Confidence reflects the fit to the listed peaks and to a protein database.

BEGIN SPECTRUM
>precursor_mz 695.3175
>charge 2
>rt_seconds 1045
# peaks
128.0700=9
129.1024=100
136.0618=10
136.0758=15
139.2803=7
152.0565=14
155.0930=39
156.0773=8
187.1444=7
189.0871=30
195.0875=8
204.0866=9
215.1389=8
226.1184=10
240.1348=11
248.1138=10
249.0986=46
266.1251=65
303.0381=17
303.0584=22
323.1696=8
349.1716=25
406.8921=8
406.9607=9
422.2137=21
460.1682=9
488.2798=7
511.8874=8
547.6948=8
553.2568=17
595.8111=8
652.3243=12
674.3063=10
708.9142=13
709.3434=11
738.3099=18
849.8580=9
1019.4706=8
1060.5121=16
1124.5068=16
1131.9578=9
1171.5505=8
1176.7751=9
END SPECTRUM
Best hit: HQGVMVGM[+15.9949]GQKDS, probability 0.99
Chemical formula: C55H92N18O20S2
Precursor mass error: +2.0 ppm
Intensity explained: 38%
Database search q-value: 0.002
Precursor neutral mass: 1388.620 Da
Cleavage: one end was not made by the enzyme
Fragment assignments: 248.1138 b2-H2O | 249.0986 b2-NH3 | 266.1251 b2 | 349.1716 y3 | 422.2137 b4 | 553.2568 b5 | 652.3243 b6 | 674.3063 y7-CH4SO | 709.3434 b7 | 738.3099 y7 | 1060.5121 y11-CH4SO | 1124.5068 y11

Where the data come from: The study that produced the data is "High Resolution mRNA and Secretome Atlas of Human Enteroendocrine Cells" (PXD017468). The specimen is from Homo sapiens. Sample conditions: material: organoid conditioned medium; treatment: forskolin; dose: 10 µM; time: 24 h secretion after 5 days differentiation; extract: 10 kDa filtrate, endogenous peptides. Protease for the digest: trypsin. MS instrument: Q Exactive HF | fragmentation: HCD.